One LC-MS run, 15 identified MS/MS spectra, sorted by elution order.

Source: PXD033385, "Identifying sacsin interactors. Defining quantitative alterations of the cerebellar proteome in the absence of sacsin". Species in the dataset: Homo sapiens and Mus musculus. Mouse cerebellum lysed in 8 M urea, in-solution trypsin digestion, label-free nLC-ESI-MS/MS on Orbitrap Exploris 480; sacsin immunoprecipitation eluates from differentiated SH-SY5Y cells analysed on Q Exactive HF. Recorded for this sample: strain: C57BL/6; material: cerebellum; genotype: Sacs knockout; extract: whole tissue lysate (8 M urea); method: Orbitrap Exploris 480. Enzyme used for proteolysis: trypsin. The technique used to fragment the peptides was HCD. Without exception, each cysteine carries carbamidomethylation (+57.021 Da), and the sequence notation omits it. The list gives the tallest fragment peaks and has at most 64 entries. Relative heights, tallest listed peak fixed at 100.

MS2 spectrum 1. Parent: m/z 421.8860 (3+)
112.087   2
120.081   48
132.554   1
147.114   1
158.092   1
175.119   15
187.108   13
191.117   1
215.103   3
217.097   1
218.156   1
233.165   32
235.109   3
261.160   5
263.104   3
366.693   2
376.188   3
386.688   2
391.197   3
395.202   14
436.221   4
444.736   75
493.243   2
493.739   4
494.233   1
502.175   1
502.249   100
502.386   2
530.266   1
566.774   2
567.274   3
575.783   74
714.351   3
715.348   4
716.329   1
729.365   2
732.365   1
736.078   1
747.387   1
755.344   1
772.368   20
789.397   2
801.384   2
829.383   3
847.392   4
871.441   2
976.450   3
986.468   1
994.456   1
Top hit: LFDVGGQRSER
Match confidence: 0.99
Modified residues: none; Elemental formula: C53H86N18O18
Ion assignments: y9++ 502.249 | y8++ 444.736 | y10++ 575.783 | immonium F 120.081 | a2 233.165 | y7-NH3 772.368 | y1 175.119 | y7++ 395.202 | DV-CO internal 187.108 | b2 261.160 | y9-NH3++ 493.739 | y6-NH3 715.348 | y8-NH3++ 436.221 | y10-NH3++ 567.274 | FD internal 263.104 | DV internal 215.103 | b3 376.188 | y3 391.197 | FD-CO internal 235.109 | y8-NH3 871.441 | y7-NH3++ 386.688 | y6++ 366.693 | y10-H2O++ 566.774 | y7 789.397 | y9-H2O++ 493.243 | immonium R-NH3 112.087 | y9-NH3 986.468 | y4-NH3 530.266 | y1-NH3 158.092

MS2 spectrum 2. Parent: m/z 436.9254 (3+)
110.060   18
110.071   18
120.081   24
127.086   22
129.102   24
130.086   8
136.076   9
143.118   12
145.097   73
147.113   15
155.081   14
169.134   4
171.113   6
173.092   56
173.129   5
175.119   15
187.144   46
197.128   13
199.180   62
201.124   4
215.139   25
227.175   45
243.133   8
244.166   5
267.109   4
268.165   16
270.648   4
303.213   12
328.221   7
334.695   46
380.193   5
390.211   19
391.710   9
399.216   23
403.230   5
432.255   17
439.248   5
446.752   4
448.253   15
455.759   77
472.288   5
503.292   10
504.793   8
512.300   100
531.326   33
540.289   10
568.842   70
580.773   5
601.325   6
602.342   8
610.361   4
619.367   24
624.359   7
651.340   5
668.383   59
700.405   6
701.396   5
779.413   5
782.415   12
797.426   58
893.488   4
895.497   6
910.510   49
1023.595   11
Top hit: ATLLLEHVERK
Match confidence: 0.99
Modified residues: none; Elemental formula: C58H101N17O17; Protein's organism: Mus musculus
Ion assignments: y8++ 512.300 | y7++ 455.759 | a2 145.097 | y9++ 568.842 | LL-CO internal 199.180 | y5 668.383 | y6 797.426 | b2 173.092 | y7 910.510 | TL-CO internal 187.144 | y5++ 334.695 | LL internal 227.175 | y4 531.326 | TL internal 215.139 | y1-H2O 129.102 | y10++ 619.367 | y6++ 399.216 | y6-H2O++ 390.211 | immonium H 110.071 | y3 432.255 | b3-H2O 268.165 | y1 147.113 | b2-H2O 155.081 | TL-H2O internal 197.128 | y2 303.213 | y8 1023.595 | y8-H2O++ 503.292 | y1-NH3 130.086 | LE internal 243.133 | TLL internal 328.221 | y6-H2O 779.413 | LEH internal 380.193 | EH internal 267.109 | y7-NH3 893.488 | y10-H2O++ 610.361 | y7-H2O++ 446.752

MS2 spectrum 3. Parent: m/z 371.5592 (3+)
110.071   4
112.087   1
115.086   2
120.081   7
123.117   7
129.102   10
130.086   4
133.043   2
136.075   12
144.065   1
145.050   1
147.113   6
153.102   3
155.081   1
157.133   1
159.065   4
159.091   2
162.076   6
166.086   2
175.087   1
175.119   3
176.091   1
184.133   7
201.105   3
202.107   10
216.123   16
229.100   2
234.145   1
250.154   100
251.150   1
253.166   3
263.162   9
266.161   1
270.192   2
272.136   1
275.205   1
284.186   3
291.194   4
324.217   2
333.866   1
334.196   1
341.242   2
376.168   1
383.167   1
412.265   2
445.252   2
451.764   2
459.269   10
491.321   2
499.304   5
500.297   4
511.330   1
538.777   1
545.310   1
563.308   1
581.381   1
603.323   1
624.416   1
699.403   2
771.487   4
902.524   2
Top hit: IPMFIVHKK
Match confidence: 0.90
Modified residues: none; Elemental formula: C54H89N13O10S
Ion assignments: y1-H2O 129.102 | immonium F 120.081 | y1 147.113 | immonium H 110.071 | y1-NH3 130.086 | y6 771.487 | y8++ 500.297 | y7++ 451.764 | y3 412.265 | y7 902.524 | y8+++ 333.866 | y5 624.416 | y2 275.205 | y4 511.330

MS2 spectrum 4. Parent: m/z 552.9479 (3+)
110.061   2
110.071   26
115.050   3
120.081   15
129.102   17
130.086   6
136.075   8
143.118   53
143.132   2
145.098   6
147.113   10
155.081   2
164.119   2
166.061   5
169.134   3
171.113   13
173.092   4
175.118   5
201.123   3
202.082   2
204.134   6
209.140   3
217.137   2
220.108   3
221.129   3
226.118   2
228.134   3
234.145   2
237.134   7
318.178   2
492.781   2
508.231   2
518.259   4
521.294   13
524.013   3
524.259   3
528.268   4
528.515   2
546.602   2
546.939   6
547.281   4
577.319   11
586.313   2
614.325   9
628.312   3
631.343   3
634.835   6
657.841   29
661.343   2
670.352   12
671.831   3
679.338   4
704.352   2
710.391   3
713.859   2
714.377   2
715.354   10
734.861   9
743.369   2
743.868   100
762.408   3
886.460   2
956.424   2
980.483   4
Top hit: GLGDSGEGPRAEGLVSR
Match confidence: 0.90
Modified residues: none; Elemental formula: C67H113N23O26; Protein's organism: Mus musculus
Ion assignments: y15++ 743.868 | a2 143.118 | y13++ 657.841 | y10++ 521.294 | b2 171.113 | y14++ 715.354 | y12++ 614.325 | y15-H2O++ 734.861 | p-H2O+++ 546.939 | y1 175.118 | b3 228.134 | GP internal 155.081 | y9++ 492.781 | y7-NH3 714.377

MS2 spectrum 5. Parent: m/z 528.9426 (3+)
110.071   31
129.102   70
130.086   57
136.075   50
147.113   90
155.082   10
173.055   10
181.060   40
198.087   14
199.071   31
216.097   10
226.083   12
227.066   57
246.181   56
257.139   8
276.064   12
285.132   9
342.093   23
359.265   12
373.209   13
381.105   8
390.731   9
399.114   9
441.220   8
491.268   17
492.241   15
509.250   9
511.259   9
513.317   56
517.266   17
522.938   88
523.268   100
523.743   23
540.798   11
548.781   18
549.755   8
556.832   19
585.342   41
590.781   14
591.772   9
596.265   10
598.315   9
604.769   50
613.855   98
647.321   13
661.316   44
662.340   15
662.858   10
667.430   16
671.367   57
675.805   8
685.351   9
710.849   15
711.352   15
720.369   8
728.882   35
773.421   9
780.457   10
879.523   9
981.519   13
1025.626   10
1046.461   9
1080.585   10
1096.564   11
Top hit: QDDGGSPIRHYLVK
Match confidence: 0.99
Modified residues: none; Elemental formula: C69H109N21O22
Ion assignments: p-NH3+++ 523.268 | y11++ 613.855 | y1 147.113 | p-H2O+++ 522.938 | y1-H2O 129.102 | y1-NH3 130.086 | y12++ 671.367 | b2-NH3 227.066 | y8++ 513.317 | y2 246.181 | immonium Y 136.075 | b12-H2O++ 661.316 | y10++ 585.342 | y13++ 728.882 | immonium H 110.071 | b3-NH3 342.093 | y9++ 556.832 | b13-H2O++ iso1 711.352 | b13-H2O++ 710.849 | b2-H2O 226.083 | y3 359.265 | DG internal 173.055 | y12-NH3++ 662.858 | a2 216.097 | y8 1025.626 | b10-NH3 1046.461 | b4-NH3 399.114 | y13-NH3++ 720.369

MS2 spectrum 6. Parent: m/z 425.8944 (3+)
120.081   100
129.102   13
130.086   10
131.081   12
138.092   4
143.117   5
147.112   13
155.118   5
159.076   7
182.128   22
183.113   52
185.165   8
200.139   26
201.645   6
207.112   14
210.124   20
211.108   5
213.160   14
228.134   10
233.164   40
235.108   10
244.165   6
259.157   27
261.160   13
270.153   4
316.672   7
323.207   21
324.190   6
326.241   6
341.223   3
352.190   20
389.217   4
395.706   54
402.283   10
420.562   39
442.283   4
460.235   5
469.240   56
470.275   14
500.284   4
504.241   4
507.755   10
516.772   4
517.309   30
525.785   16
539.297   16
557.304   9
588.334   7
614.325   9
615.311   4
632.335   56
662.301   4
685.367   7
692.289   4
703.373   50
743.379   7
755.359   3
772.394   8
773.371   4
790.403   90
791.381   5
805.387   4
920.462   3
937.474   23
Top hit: QIFPSAKDNQK
Match confidence: 0.99
Modified residues: none; Elemental formula: C56H90N16O18
Ion assignments: immonium F 120.081 | y7 790.403 | y5 632.335 | b4-NH3 469.240 | y7++ 395.706 | y6 703.373 | IF-CO internal 233.164 | AK internal 200.139 | y6++ 352.190 | y1 147.112 | y1-H2O 129.102 | IF internal 261.160 | SA-CO internal 131.081 | y1-NH3 130.086 | y5-H2O 614.325 | y7-H2O 772.394 | SA internal 159.076 | y6-H2O 685.367 | y5++ 316.672 | y7-NH3 773.371 | y4 504.241 | y5-NH3 615.311 | y2++ 138.092 | b3 389.217

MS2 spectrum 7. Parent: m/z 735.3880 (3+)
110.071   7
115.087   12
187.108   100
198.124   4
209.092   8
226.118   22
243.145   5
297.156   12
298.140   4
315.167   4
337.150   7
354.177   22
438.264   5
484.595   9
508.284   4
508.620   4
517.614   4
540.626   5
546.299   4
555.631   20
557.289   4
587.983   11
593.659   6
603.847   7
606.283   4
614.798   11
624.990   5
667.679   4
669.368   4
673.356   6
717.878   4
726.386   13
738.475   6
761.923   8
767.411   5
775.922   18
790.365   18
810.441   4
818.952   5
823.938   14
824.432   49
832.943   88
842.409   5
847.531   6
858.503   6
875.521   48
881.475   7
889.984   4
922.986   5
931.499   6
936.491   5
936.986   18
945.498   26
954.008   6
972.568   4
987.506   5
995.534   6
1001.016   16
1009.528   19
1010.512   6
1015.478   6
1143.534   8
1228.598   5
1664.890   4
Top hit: QRIGLLGHPPHMNVNPQQPA
Match confidence: 0.99
Modified residues: none; Elemental formula: C96H154N32O26S
Ion assignments: y2 187.108 | b15++ 832.943 | b15-NH3++ 824.432 | b8 875.521 | b17++ 945.498 | PQ internal 226.118 | PQQ internal 354.177 | b18++ 1009.528 | b14++ 775.922 | b17-NH3++ 936.986 | b18-NH3++ 1001.016 | b15-H2O++ 823.938 | b13++ 726.386 | y3-H2O 297.156 | b16++ 881.475 | immonium H 110.071 | b11++ 603.847 | a8 847.531 | b14-NH3++ 767.411 | b17-H2O++ 936.491 | b8++ 438.264 | y3-NH3 298.140 | y3 315.167 | b13-NH3++ 717.878 | b9 972.568 | b12++ 669.368 | PQ-CO internal 198.124 | b15 1664.890

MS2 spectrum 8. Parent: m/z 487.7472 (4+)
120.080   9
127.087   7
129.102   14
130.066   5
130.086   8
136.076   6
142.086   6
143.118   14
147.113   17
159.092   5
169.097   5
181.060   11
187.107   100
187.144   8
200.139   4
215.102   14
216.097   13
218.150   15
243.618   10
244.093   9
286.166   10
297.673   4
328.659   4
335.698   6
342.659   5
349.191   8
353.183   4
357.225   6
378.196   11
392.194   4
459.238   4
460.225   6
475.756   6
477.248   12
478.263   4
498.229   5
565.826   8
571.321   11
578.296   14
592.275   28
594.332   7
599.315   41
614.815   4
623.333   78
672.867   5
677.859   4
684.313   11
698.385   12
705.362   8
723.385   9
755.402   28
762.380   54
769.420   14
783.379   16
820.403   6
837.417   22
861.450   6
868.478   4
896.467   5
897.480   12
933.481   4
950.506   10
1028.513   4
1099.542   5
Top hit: SQPERDWVLNEFRSGK
Match confidence: 0.90
Modified residues: none; Elemental formula: C85H130N26O27
Ion assignments: y2-NH3 187.107 | y7 837.417 | y1 147.113 | PERDWV internal 783.379 | y1-H2O 129.102 | y14+++ 578.296 | b2 216.097 | PERDW internal 684.313 | y8 950.506 | immonium F 120.080 | y6 723.385 | y6-H2O 705.362 | y1-NH3 130.086 | y5 594.332 | y8++ 475.756 | y7-NH3 820.403 | immonium W 159.092 | PERD internal 498.229 | y6-H2O++ 353.183 | y8-NH3 933.481 | y5++ 297.673
Likely also present: DVDRIVGLDQMAK, charge 3, m/z 487.26; its peaks: b2 215.102 | y2 218.150 | y3 349.191 | y4 477.248 | y5 592.275 | b5 599.315 | b6 698.385 | b7 755.402 | y7 762.380 | y8 861.450

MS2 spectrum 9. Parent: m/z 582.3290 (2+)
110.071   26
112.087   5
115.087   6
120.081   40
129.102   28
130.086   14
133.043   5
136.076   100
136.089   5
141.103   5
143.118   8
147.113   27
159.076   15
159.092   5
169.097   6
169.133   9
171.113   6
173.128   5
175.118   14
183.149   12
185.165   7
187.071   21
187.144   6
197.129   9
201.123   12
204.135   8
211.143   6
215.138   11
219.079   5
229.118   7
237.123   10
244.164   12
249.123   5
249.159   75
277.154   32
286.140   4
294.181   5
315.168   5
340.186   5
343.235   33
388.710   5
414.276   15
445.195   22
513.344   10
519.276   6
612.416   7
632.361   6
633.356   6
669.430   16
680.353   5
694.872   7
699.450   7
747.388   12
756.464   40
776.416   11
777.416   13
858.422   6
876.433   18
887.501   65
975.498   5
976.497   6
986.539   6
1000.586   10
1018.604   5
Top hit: YLMSGVVAPVK
Match confidence: 0.99
Modified residues: none; Elemental formula: C54H90N12O14S; Protein's organism: Mus musculus
Ion assignments: immonium Y 136.076 | a2 249.159 | y9 887.501 | y8 756.464 | y3 343.235 | b2 277.154 | y1-H2O 129.102 | y1 147.113 | y7 669.430 | y4 414.276 | y1-NH3 130.086 | y5 513.344 | y10 1000.586 | PV-CO internal 169.133 | PV internal 197.129 | VA-CO internal 143.118 | y6 612.416 | AP internal 169.097 | VA internal 171.113 | MS internal 219.079 | AP-CO internal 141.103

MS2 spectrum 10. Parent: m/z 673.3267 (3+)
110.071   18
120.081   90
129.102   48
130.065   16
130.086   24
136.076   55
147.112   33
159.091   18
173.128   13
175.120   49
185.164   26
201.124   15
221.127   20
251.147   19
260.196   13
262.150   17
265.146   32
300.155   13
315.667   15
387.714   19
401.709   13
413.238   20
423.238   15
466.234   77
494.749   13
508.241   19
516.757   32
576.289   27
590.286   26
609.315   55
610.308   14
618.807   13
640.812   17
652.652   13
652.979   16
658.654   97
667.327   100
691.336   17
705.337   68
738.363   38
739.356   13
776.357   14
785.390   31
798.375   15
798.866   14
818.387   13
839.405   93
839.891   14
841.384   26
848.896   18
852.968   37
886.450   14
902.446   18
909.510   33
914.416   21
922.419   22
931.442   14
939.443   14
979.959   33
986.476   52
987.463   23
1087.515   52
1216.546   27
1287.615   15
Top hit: RRSETTAETFTEWTFR
Match confidence: 0.99
Modified residues: none; Elemental formula: C88H132N26O29; Protein's organism: Mus musculus
Ion assignments: p-H2O+++ 667.327 | y6 839.405 | immonium F 120.081 | b8++ 466.234 | b12++ 705.337 | y4 609.315 | y8 1087.515 | y7 986.476 | y1 175.120 | y5 738.363 | b9++ 516.757 | b4++ 265.146 | b7-NH3 785.390 | y9 1216.546 | b10++ 590.286 | b15++ 922.419 | b8-NH3 914.416 | b9-NH3++ 508.241 | b14++ 848.896 | immonium W 159.091 | b11++ 640.812 | y3 423.238 | b13++ 798.375 | y10 1287.615 | b5++ 315.667 | b14-H2O++ 839.891 | b8 931.442 | b7++ 401.709

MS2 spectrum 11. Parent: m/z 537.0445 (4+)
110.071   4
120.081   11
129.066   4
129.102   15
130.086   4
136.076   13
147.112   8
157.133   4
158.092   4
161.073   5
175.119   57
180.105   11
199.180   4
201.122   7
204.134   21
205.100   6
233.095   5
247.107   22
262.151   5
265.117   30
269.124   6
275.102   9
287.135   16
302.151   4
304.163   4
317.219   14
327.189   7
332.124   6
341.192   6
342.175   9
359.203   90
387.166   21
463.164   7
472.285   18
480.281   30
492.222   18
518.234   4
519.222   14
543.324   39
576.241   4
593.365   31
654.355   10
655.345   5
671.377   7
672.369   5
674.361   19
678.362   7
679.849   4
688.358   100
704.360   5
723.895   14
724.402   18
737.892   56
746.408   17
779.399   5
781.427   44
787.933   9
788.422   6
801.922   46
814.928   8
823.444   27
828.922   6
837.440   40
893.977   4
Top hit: ILRWEGTRFSEVQALPSR
Match confidence: 0.90
Modified residues: none; Elemental formula: C96H153N29O27
Ion assignments: b11++ 688.358 | y3 359.203 | y1 175.119 | b12++ 737.892 | b13++ 801.922 | b14++ 837.440 | y5 543.324 | y4 472.285 | y3++ 180.105 | immonium F 120.081 | y6-NH3 654.355 | y3-NH3 342.175 | y6-H2O++ 327.189 | y6 671.377 | y3-H2O 341.192 | b14-NH3++ 828.922 | y2 262.151 | b15++ 893.977 | a2 199.180 | b11-NH3++ 679.849 | y1-NH3 158.092
Likely also present: EYGMIYLGK, charge 2, m/z 537.27; its peaks: y1 147.112 | y2 204.134 | y3 317.219 | y4 480.281 | y5 593.365 | y6 724.402 | y7 781.427

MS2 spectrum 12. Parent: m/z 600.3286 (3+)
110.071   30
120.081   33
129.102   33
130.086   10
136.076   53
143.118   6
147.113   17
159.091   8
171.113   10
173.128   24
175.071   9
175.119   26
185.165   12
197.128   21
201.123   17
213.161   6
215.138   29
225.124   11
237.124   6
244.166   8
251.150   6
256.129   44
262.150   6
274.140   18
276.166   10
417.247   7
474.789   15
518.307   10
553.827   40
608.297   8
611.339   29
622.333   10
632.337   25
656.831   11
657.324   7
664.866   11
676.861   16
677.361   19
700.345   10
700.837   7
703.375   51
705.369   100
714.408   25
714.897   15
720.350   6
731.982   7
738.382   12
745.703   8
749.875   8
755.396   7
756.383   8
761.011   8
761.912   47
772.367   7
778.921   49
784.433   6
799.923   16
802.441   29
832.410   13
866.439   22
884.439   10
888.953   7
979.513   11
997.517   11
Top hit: ELEVERQIVASQLER
Match confidence: 0.99
Modified residues: none; Elemental formula: C76H131N23O27
Ion assignments: y6 703.375 | y13++ 778.921 | y7 802.441 | a2 215.138 | y1 175.119 | y5 632.337 | y12++ 714.408 | b7-H2O 866.439 | b6-H2O 738.382 | b8 997.517 | b8-H2O 979.513 | b2-H2O 225.124 | y11++ 664.866 | b7 884.439 | b6 756.383 | y3 417.247 | y7-H2O 784.433

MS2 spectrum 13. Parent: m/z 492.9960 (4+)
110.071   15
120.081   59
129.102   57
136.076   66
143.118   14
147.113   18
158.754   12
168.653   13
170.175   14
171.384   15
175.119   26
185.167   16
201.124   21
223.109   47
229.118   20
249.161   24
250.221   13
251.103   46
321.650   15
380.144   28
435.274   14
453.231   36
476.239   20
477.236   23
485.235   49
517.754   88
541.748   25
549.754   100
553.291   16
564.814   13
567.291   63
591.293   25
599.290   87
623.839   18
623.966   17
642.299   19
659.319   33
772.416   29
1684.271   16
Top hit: VKEGMNIVEAM[+15.9949]ERFGSR
Match confidence: 0.90
Modified residues: oxidation on M11; Elemental formula: C82H137N25O27S2
Ion assignments: y9++ 549.754 | y9-CH4SO++ 517.754 | y10++ 599.290 | y10-CH4SO++ 567.291 | immonium F 120.081 | y8++ 485.235 | y8-CH4SO++ 453.231 | b6 659.319 | b7 772.416 | y1 175.119 | b6-NH3 642.299 | y16+++ 623.966 | b6-NH3++ 321.650

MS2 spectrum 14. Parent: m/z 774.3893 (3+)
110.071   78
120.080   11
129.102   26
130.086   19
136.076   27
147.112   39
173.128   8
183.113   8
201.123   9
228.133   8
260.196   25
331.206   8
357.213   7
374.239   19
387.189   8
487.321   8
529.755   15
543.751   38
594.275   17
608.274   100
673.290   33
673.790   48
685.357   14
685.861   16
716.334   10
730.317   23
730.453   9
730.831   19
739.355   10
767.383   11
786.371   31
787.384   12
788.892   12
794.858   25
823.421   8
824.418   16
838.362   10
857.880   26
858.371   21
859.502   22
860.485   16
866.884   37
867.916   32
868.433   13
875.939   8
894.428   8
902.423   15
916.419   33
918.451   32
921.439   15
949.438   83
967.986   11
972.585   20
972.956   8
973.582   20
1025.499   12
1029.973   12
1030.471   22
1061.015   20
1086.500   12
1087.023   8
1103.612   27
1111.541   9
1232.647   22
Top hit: VTADVTSAVMGNPVTREFDVGR
Match confidence: 0.90
Modified residues: none; Elemental formula: C98H161N29O34S
Ion assignments: y17++ 918.451 | y20++ 1061.015 | y15++ 824.418 | y19++ 1025.499 | y14++ 788.892 | y18++ 967.986 | immonium F 120.080 | y13++ 739.355 | b2 201.123 | y21++ 1111.541 | y3 331.206 | b2-H2O 183.113 | a2 173.128 | b4 387.189
Likely also present: TREGNDLYHEMIESGVINLK, charge 3, m/z 773.38; its peaks: y1 147.112 | y2 260.196 | y3 374.239 | y4 487.321 | b6 673.290 | b7 786.371 | b8 949.438 | y10 1103.612 | y11 1232.647

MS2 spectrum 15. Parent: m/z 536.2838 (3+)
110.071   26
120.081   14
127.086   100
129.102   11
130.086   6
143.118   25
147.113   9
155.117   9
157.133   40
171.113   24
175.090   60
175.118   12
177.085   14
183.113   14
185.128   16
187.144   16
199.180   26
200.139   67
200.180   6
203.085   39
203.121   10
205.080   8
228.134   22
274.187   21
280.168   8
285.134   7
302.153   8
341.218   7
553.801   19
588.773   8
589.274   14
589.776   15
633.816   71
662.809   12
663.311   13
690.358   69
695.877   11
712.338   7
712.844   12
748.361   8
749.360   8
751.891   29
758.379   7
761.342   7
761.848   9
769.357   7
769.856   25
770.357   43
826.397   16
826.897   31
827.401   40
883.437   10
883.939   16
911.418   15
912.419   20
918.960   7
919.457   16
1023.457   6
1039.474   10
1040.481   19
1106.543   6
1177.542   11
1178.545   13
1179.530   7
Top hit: NLICAFLTDREVR
Match confidence: 0.99
Modified residues: only the fixed ones; Elemental formula: C69H115N21O21S
Ion assignments: y10++ 633.816 | y11++ 690.358 | a2 200.139 | b2 228.134 | y2 274.187 | y9++ 553.801 | immonium F 120.081 | y1 175.118 | y4++ 280.168 | b3 341.218 | y6-NH3 758.379
Likely also present: AMVALIDVFHQYSGREGDK, charge 4, m/z 534.77; its peaks: y1 147.113 | b2 203.085 | b3 302.153 | y7 748.361 | y8 911.418 | y9 1039.474